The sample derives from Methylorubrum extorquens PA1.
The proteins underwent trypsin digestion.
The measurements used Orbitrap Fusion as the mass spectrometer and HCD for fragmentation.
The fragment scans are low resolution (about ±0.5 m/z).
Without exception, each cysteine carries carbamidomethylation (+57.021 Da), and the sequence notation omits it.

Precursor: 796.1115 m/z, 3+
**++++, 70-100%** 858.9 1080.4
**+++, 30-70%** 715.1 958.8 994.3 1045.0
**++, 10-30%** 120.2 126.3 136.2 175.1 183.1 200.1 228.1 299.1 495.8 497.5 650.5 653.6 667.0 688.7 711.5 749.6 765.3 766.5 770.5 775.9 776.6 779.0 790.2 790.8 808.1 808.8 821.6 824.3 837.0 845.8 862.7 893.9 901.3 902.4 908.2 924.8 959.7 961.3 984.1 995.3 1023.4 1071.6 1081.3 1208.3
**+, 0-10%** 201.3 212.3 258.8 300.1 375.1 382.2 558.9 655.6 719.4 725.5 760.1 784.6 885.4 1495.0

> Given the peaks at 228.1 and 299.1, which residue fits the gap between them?
It works out to 71.0, which fits alanine (A) (residue mass 71.0).

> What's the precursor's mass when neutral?
It comes to 2385.313 Da, via (m/z − 1.00728) × 3.

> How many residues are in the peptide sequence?
Length: 22 residues.

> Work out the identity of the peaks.
mz,ion
120.2,imm F
175.1,y1
200.1,a2
228.1,b2
299.1,b3
382.2,b4-H2O
650.5,b13++
715.1,y12++
784.6,b16-H2O++ or y6-NH3
790.2,prec-H2O+++
808.1,y14++
858.9,y15++
885.4,y7-NH3
908.2,y16++
958.8,y17++
994.3,y18++
1045.0,y19++
1080.4,y20++

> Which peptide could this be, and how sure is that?
NLATATVTSVQNVANTPRFLLR
Match probability: 0.99

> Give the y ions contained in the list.
y1, y12, y14, y15, y16, y17, y18, y19 and y20.

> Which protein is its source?
Cyclic nucleotide-binding protein (BK022_21830, A0A1S1P1D7), residues 15 to 36; it is shared, with other genes numbering 1.

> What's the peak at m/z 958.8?
m/z 958.8 represents y17++, namely the last 17 residues (TVTSVQNVANTPRFLLR), charge 2+.

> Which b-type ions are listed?
b2, b3 and b13.